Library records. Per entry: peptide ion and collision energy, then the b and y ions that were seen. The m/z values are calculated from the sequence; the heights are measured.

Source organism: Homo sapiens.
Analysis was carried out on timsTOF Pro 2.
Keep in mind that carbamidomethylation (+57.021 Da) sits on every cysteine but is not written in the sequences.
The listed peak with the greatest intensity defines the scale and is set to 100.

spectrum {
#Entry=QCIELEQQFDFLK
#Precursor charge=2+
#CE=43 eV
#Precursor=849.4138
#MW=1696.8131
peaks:
289.0965 , 86 (b2)
407.2653 , 77 (y3)
522.2922 , 76 (y4)
531.2231 , 100 (b4)
644.3073 , 70 (b5)
669.3607 , 94 (y5)
773.3498 , 56 (b6)
797.4192 , 68 (y6)
901.4084 , 14 (b7)
925.4778 , 73 (y7)
1054.5204 , 57 (y8)
1167.6045 , 64 (y9)
1296.6471 , 45 (y10)
}

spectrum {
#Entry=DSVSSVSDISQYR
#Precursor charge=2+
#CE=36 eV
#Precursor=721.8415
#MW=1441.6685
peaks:
302.1347 , 20 (b3)
389.1667 , 12 (b4)
466.2408 , 22 (y3)
553.2729 , 54 (y4)
575.2672 , 18 (b6)
666.3569 , 42 (y5)
777.3261 , 20 (b8)
781.3839 , 50 (y6)
868.4159 , 100 (y7)
967.4843 , 15 (y8)
1054.5164 , 30 (y9)
1105.5007 , 20 (b11)
1141.5483 , 23 (y10)
1240.6168 , 10 (y11)
}

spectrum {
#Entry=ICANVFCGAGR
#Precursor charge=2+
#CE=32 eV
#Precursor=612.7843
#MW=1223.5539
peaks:
274.1220 , 19 (b2)
459.2020 , 30 (b4)
520.2296 , 40 (y5)
558.2704 , 26 (b5)
667.2980 , 100 (y6)
766.3665 , 64 (y7)
865.3695 , 48 (b7)
880.4094 , 46 (y8)
922.3910 , 19 (b8)
951.4465 , 26 (y9)
1111.4772 , 39 (y10)
}